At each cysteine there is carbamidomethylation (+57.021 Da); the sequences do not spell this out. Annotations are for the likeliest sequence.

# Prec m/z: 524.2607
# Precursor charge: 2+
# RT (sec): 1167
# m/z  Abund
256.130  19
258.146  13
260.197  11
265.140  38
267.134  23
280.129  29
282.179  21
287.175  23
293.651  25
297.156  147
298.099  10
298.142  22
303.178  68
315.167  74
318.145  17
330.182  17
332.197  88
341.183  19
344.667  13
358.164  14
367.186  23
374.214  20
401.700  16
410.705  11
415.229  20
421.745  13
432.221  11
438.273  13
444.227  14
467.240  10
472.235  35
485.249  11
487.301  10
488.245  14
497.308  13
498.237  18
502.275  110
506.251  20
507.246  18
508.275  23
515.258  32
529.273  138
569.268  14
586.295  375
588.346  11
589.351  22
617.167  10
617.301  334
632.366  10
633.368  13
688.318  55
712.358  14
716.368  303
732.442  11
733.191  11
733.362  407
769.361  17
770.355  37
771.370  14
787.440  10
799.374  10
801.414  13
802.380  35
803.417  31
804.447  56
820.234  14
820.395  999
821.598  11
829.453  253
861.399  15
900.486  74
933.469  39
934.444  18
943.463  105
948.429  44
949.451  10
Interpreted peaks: 820.395 y8, 733.362 y7, 586.295 y6, 297.156 b3-H2O, 529.273 y5, 315.167 b3, 303.178 y3, 265.140 y5^2, 802.380 b8, 515.258 prec-H2O^2, 293.651 y6^2, 367.186 y7^2, 287.175 a3, 298.142 b3-NH3, 401.700 y8-H2O^2, 569.268 y6-NH3, 444.227 b4-H2O, 432.221 y4, 410.705 y8^2, 467.240 y9^2
Possible peptides:
* NLSFGPEGAR	strong
Elemental formula: C45H70N14O15
Calculated monoisotopic mass: 1046.5145 Da
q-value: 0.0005
Precursor neutral mass: 1046.507 Da
Probably co-isolated: FALVDQQAR/2 at m/z 524.28, with 332.197 b3, 374.214 y3, 502.275 y4, 617.301 y5, 716.368 y6, 829.453 y7, 900.486 y8

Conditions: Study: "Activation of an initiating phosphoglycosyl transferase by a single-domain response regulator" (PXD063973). Material from Myxococcus xanthus DK 1622 was analysed. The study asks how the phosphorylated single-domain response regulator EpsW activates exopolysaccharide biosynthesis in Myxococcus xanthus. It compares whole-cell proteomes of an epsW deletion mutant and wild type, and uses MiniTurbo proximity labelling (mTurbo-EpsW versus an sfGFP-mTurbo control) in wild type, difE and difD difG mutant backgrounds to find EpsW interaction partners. Cells grown exponentially in 1% CTT broth; whole-cell SLS lysis, trypsin digest and DIA, or biotin labelling, streptavidin pull-down and on-bead digest with DDA; nanoLC C18, Orbitrap Exploris 480, HCD. Experimental condition: strain: DK1622 background; material: cells. Proteolysis was carried out with trypsin. Fragment spectra were generated by HCD and measured on Orbitrap Exploris 480.